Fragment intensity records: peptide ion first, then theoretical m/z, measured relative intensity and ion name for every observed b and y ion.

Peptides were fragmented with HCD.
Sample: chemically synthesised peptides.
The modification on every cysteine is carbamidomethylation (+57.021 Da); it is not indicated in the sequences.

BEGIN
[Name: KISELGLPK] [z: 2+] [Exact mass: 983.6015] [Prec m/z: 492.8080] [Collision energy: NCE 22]
# m/z,I(rel),label
147.113,4,y1
242.186,18,b2
244.166,54,y2
329.218,1,b3
357.250,2,y3
414.271,7,y4
419.755,1,b8++
428.761,3,y8++
458.261,5,b4
527.355,10,y5
571.345,3,b5
628.366,3,b6
656.398,5,y6
741.451,44,b7
743.430,100,y7
838.503,2,b8
856.514,75,y8
END

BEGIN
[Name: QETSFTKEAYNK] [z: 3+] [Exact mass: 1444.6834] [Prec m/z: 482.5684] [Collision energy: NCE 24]
# m/z,I(rel),label
131.081,3,y2++
147.113,15,y1
258.108,5,b2
261.156,7,y2
376.701,17,y6++
424.219,13,y3
427.224,26,y7++
476.225,28,b8++
495.256,20,y4
500.759,50,y8++
544.275,93,y9++
593.275,6,b10++
594.798,100,y10++
624.299,26,y5
650.296,13,b11++
659.320,16,y11++
END

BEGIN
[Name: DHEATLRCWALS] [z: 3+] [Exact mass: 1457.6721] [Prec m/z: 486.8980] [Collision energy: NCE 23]
# m/z,I(rel),label
106.050,20,y1
110.071,1,imm H
219.134,12,y2
253.093,4,b2
382.136,2,b3
453.173,1,b4
492.222,2,b8++
585.261,16,b9++
620.780,100,b10++
677.322,32,b11++
983.436,1,b8
1240.553,2,b10
END

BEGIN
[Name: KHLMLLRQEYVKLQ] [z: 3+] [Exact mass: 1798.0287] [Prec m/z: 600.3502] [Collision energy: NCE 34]
# m/z,I(rel),label
147.076,100,y1
260.160,40,y2
266.161,14,b2
379.245,7,b3
388.255,21,y3
487.324,2,y4
510.286,3,b4
575.332,7,b9++
645.382,4,y10++
656.863,16,b10++
706.398,27,b11++
710.903,24,y11++
767.445,34,y12++
770.445,4,b12++
826.987,4,b13++
835.974,11,y13++
1411.788,3,b11
END

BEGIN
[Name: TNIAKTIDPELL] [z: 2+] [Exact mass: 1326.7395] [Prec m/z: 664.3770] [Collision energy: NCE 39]
# m/z,I(rel),label
132.102,14,y1
216.098,100,b2
245.186,27,y2
329.182,39,b3
374.229,1,y3
400.219,20,b4
429.240,2,b8++
471.281,7,y4
477.766,1,b9++
528.314,5,b5
542.288,1,b10++
556.832,1,y10++
629.362,16,b6
742.446,5,b7
857.473,24,b8
928.535,1,y8
954.525,1,b9
999.572,2,y9
1083.568,11,b10
1112.656,2,y10
END

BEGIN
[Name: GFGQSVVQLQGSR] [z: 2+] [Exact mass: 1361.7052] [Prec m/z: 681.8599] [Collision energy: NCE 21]
# m/z,I(rel),label
175.119,7,y1
205.097,14,b2
262.119,4,b3
262.151,5,y2
319.172,33,y3
390.177,21,b4
447.231,26,y4
477.209,11,b5
551.304,8,y10++
560.315,33,y5
576.278,26,b6
579.815,45,y11++
653.349,4,y12++
675.346,20,b7
688.374,56,y6
787.442,100,y7
803.405,11,b8
886.510,32,y8
916.489,14,b9
973.543,61,y9
1044.547,17,b10
1101.569,6,b11
1158.623,7,y11
1188.601,3,b12
END